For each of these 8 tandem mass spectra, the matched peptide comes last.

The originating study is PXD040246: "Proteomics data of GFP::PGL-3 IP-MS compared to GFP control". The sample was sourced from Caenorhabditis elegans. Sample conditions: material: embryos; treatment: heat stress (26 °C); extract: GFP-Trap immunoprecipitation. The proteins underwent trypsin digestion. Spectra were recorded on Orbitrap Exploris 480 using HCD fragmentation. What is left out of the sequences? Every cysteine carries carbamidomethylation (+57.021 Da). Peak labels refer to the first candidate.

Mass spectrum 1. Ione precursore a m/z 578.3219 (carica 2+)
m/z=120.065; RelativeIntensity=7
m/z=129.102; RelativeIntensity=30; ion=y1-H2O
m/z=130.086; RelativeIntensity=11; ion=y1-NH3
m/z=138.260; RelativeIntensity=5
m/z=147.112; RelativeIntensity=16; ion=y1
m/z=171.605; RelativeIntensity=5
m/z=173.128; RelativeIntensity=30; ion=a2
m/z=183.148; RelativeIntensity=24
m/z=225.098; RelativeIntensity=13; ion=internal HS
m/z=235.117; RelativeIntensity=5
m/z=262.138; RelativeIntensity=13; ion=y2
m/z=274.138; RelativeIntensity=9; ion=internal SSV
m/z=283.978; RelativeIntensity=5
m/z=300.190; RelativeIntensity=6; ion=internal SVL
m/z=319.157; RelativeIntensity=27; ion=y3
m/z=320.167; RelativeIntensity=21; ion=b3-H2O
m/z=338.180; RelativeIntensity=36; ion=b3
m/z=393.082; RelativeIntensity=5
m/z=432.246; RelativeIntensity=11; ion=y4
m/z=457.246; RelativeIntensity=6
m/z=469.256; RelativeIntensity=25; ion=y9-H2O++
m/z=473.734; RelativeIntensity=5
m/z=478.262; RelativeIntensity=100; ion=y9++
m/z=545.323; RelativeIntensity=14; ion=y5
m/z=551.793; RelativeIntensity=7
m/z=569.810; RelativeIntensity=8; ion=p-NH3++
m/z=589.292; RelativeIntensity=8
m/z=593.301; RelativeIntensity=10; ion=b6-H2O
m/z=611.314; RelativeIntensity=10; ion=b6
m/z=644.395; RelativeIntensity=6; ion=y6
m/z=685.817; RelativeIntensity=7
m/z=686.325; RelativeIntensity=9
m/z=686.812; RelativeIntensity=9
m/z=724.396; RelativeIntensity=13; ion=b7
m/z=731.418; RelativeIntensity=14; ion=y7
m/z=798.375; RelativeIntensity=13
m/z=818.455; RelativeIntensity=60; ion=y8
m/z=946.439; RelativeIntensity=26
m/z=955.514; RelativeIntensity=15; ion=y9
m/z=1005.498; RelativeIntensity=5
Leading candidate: SLHSSVLIGDK (99%)
Elemental formula: C50H86N14O17
Precursor error: -0.3 ppm
Bonds covered: 9 of 10
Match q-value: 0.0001
Protein's organism: Caenorhabditis elegans
Neutral mass: 1154.629 Da

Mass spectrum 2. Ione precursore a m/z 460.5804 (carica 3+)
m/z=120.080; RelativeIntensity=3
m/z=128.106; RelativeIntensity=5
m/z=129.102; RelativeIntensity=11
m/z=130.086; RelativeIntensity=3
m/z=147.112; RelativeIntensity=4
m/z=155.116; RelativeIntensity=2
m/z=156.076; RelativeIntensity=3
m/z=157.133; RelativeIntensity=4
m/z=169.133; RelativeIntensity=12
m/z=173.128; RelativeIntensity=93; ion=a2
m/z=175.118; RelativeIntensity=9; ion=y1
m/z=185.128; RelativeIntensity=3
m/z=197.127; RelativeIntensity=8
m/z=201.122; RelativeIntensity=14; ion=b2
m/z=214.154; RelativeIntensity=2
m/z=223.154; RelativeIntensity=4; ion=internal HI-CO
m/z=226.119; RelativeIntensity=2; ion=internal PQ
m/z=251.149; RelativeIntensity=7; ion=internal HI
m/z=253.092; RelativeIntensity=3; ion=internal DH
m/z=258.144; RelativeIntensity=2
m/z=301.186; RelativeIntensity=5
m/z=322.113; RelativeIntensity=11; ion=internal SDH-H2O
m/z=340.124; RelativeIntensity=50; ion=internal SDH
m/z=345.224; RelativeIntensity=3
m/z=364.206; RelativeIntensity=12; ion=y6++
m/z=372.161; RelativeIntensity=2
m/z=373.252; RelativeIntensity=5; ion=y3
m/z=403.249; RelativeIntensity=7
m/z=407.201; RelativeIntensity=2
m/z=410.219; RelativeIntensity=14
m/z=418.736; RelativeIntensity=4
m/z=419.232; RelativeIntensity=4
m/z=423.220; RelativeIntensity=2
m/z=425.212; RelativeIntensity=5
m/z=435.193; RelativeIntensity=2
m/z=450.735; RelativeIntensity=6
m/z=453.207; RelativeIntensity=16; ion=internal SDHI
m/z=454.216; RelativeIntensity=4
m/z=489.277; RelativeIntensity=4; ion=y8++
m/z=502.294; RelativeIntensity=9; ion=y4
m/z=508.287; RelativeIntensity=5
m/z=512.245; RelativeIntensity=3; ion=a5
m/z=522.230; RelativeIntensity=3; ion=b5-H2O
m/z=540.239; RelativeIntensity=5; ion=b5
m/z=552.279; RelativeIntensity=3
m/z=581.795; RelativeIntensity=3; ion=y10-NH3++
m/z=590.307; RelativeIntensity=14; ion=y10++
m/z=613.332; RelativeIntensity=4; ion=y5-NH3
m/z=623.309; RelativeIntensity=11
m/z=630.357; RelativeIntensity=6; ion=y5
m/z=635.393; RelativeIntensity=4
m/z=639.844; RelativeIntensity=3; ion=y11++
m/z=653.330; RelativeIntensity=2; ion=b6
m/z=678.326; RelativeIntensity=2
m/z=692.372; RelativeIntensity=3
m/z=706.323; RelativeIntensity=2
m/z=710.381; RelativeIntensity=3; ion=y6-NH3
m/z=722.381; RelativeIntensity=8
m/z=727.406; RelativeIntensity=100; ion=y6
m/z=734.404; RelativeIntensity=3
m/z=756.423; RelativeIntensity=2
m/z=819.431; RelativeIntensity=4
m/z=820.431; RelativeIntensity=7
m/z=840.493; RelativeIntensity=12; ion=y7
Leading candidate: TVSDHIPQEVVR (99%)
Elemental formula: C59H98N18O20
Precursor error: -0.8 ppm
Bonds covered: 9 of 11
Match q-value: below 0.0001
Protein's organism: Caenorhabditis elegans
Neutral mass: 1378.719 Da

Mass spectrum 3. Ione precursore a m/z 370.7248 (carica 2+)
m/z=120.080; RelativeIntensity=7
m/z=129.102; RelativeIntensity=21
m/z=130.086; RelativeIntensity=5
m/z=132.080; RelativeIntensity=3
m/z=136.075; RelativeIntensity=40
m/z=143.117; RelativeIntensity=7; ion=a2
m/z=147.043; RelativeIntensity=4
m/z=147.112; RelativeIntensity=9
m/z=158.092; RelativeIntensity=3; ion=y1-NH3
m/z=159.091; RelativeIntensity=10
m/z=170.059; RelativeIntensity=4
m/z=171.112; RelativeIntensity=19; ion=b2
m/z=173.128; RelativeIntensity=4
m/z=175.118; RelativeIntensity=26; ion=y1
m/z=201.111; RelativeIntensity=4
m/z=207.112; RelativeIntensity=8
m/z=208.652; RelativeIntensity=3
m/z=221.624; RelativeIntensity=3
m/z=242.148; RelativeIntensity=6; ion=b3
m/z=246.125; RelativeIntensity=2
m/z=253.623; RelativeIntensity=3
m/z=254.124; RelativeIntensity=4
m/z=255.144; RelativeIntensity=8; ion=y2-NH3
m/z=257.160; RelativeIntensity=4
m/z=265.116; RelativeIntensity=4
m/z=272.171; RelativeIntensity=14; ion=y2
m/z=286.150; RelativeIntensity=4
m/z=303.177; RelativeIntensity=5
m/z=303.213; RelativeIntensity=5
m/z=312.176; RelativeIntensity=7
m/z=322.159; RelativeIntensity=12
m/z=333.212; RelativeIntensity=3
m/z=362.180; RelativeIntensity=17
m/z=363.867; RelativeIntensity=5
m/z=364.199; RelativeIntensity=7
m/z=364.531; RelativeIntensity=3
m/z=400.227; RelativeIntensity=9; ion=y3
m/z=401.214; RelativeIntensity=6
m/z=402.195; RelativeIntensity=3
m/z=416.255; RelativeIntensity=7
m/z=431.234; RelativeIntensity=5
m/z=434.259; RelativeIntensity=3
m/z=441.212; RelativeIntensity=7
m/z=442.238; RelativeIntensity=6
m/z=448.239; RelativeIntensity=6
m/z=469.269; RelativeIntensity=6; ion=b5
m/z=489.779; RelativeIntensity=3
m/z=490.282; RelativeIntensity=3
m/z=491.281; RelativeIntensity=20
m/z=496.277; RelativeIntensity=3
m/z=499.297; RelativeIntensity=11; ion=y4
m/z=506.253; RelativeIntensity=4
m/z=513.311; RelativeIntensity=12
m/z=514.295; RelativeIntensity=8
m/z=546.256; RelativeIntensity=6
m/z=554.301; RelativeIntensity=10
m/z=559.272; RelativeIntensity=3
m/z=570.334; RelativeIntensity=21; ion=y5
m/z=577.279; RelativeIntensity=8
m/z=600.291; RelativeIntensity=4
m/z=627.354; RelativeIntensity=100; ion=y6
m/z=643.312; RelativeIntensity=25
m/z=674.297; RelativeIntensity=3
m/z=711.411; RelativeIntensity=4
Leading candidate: IGAVQPR (99%)
Elemental formula: C32H57N11O9
Precursor error: +1.3 ppm
Bonds covered: 6 of 6
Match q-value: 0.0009
Protein's organism: Caenorhabditis elegans
Neutral mass: 739.435 Da

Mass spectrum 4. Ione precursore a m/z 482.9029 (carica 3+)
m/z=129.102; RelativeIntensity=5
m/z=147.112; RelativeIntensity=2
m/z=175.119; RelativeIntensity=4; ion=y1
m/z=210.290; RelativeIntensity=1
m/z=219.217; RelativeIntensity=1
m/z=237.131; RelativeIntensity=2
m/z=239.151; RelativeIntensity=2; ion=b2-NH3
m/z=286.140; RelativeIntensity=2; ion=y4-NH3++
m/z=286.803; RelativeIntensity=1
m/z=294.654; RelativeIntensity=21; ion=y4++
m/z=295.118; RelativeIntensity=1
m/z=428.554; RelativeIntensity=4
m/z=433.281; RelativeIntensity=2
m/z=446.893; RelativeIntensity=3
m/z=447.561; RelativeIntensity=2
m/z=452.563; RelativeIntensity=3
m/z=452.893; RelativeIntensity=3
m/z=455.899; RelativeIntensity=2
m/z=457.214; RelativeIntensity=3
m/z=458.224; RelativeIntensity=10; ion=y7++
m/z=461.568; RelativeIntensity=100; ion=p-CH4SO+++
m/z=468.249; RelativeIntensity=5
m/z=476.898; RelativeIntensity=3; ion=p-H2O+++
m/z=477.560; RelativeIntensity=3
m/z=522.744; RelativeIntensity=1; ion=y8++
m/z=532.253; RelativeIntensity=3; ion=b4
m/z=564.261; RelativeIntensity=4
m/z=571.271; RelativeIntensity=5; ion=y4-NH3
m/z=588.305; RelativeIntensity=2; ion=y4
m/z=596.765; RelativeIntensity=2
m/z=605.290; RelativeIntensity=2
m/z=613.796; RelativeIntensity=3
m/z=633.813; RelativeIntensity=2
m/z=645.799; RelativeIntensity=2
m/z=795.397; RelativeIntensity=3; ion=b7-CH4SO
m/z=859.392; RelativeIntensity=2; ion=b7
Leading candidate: VRM[Oxidation]EPTEPCRR (90%)
Elemental formula: C57H99N21O19S2
Precursor error: +0.1 ppm
Bonds covered: 4 of 10
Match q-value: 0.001
Protein's organism: Caenorhabditis elegans
Neutral mass: 1445.687 Da

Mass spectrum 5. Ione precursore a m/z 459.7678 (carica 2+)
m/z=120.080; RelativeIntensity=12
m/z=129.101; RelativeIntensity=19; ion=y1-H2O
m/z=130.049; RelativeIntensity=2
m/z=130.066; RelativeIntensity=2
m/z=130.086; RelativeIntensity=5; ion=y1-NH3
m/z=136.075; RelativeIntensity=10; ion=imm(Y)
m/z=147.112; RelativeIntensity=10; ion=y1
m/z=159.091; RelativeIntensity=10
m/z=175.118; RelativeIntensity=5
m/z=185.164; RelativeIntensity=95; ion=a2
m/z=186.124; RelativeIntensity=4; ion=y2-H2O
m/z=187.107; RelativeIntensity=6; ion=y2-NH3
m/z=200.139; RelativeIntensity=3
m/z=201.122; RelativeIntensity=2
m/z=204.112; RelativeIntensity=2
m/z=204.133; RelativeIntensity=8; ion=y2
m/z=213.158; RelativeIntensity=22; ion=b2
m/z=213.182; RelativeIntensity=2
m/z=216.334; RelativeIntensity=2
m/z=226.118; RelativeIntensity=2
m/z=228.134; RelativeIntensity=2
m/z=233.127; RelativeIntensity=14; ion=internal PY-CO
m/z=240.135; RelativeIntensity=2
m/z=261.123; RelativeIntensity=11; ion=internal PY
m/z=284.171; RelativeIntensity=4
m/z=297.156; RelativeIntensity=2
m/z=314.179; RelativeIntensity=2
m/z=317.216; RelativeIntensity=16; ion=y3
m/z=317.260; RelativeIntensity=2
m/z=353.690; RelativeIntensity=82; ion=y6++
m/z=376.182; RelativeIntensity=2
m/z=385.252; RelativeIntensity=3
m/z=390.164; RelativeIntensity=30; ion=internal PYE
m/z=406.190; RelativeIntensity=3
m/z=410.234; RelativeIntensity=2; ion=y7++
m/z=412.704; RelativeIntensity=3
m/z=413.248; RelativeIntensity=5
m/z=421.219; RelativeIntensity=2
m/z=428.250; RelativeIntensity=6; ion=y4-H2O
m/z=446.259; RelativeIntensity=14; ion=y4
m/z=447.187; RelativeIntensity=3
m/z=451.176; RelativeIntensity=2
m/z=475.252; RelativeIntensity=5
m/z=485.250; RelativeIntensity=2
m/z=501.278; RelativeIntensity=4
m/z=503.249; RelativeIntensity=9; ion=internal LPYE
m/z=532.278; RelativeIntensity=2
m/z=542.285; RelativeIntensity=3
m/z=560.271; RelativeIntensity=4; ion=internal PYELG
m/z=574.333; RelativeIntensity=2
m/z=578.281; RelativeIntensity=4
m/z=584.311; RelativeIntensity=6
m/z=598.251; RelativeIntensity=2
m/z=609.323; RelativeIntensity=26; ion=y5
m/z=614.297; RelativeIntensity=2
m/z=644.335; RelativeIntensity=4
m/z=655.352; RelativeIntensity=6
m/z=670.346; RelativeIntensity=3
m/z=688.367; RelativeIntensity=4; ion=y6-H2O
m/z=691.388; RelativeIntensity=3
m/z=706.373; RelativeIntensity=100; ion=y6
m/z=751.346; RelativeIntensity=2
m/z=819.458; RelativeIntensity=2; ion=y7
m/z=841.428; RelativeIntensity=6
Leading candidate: VLPYELGK (99%)
Elemental formula: C44H71N9O12
Precursor error: -1.3 ppm
Bonds covered: 7 of 7
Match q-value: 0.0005
Protein's organism: Caenorhabditis elegans
Neutral mass: 917.521 Da

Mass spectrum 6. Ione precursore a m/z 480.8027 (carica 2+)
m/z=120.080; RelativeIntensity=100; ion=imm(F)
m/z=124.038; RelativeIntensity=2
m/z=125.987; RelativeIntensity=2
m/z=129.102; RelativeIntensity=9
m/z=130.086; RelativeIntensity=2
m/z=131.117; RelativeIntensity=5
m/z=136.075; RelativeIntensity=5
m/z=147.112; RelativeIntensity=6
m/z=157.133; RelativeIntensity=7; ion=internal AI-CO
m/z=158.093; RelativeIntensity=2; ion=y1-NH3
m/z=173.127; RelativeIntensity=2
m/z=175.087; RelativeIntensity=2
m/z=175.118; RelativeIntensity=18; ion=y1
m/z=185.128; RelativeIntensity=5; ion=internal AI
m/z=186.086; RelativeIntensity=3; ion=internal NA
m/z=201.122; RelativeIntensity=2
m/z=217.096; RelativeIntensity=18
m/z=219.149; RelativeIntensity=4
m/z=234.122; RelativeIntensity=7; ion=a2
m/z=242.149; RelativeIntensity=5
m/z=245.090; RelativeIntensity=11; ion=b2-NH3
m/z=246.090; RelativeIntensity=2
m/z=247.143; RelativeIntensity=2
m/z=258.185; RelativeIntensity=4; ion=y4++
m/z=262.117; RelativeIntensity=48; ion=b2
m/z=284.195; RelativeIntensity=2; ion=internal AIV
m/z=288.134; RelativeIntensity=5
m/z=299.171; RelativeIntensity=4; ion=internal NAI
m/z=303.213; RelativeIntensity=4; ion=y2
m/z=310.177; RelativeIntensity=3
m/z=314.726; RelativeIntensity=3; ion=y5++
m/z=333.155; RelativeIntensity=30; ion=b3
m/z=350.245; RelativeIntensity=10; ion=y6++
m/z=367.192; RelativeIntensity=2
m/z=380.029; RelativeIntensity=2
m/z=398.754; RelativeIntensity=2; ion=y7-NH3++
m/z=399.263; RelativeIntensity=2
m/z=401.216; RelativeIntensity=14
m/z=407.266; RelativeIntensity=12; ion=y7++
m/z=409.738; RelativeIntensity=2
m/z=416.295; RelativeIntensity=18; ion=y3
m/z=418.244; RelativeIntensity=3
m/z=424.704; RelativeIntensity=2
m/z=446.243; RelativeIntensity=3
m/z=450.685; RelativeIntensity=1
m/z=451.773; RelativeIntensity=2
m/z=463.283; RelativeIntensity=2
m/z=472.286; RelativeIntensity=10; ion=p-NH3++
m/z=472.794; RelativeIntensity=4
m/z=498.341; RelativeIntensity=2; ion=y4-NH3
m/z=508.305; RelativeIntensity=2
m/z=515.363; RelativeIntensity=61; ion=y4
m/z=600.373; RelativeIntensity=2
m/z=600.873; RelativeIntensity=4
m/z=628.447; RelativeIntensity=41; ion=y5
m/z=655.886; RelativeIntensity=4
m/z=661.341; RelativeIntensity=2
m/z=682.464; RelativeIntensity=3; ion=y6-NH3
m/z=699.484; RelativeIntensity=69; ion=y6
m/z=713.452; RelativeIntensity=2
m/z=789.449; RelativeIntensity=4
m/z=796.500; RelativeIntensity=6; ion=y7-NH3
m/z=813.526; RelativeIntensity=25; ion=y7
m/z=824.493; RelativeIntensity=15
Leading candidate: FNAIVLKR (99%)
Elemental formula: C45H77N13O10
Precursor error: -0.8 ppm
Bonds covered: 7 of 7
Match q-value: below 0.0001
Protein's organism: Caenorhabditis elegans
Neutral mass: 959.591 Da

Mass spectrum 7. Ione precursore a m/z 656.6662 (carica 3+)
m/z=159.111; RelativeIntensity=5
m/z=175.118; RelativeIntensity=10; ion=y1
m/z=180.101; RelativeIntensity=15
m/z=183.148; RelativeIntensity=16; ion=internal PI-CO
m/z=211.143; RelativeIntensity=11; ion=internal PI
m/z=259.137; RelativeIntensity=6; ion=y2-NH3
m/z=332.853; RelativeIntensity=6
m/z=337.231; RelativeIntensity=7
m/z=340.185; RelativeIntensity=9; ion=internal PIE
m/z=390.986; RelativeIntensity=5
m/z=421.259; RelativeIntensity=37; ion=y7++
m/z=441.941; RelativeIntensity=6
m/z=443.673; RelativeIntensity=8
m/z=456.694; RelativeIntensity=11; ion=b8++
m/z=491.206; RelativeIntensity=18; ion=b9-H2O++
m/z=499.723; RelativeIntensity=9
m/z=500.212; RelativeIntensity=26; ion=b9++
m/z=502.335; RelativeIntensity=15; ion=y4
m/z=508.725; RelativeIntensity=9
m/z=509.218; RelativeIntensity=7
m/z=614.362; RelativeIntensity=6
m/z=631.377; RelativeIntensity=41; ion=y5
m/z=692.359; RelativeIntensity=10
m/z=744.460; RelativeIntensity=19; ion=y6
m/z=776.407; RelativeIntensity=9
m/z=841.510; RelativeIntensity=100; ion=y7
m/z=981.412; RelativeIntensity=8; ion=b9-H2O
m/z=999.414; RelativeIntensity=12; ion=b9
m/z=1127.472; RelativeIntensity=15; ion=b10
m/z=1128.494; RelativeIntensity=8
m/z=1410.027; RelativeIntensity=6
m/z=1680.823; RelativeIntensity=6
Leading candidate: IM[Oxidation]GLHDDNSQPIEILTR (90%)
Elemental formula: C83H138N24O29S
Precursor error: -0.7 ppm
Bonds covered: 7 of 16
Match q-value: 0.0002
Protein's organism: Caenorhabditis elegans
Neutral mass: 1966.977 Da

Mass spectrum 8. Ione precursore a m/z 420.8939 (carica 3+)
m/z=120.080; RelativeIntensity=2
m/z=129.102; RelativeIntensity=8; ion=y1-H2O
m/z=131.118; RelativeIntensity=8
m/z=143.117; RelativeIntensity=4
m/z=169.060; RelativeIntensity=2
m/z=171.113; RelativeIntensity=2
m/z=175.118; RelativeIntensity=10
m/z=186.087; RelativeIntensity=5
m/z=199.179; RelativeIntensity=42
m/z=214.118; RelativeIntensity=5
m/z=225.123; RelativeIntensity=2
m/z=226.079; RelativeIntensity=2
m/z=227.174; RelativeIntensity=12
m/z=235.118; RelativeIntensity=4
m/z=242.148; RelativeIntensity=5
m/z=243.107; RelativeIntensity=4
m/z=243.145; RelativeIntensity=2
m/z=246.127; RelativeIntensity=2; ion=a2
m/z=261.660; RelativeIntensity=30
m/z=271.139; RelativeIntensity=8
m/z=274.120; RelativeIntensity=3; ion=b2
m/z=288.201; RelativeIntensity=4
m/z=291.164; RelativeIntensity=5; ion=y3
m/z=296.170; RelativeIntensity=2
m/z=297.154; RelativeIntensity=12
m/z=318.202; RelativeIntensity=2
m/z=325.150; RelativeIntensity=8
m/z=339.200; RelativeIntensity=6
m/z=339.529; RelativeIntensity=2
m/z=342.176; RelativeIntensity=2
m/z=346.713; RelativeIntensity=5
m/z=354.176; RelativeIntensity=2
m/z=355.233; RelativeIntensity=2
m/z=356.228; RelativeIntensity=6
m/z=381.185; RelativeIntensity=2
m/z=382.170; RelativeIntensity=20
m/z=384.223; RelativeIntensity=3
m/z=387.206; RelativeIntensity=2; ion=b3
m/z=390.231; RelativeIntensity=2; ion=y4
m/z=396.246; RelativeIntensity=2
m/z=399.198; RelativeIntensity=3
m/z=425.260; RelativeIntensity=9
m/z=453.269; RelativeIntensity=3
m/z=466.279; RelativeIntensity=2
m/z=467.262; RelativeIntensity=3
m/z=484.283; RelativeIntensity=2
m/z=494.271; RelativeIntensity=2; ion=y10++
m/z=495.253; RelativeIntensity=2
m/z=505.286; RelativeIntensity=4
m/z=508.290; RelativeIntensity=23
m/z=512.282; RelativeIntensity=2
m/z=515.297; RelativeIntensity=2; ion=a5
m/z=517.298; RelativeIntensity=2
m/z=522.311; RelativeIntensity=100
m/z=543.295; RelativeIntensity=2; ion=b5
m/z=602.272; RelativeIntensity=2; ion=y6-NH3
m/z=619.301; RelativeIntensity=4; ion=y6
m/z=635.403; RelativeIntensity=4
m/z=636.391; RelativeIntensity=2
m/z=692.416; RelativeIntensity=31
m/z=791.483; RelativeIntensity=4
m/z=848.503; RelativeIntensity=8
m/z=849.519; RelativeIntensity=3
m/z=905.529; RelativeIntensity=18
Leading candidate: CLLVGVDNVGSK (90%)
Elemental formula: C53H93N15O18S
Precursor error: +4.4 ppm
Bonds covered: 6 of 11
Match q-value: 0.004
Protein's organism: Caenorhabditis elegans
Neutral mass: 1259.660 Da